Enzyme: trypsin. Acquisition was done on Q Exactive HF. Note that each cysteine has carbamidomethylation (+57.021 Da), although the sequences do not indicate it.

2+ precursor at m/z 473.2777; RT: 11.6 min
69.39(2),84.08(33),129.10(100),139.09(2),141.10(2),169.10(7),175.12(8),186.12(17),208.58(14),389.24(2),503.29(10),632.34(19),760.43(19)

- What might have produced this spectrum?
  GKKENTLR (0.99)

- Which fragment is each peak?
  84.08: imm K-17; 169.10: b2-17; 175.12: y1; 186.12: b2; 503.29: y4; 632.34: y5; 760.43: y6

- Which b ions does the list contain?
  b2.

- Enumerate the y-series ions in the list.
  y1, y4, y5 and y6.

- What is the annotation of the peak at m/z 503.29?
  m/z 503.29 is y4: the last 4 residues (NTLR), charge 1+.

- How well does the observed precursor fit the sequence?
  Calculated m/z 473.2774 implies an error of +0.5 ppm.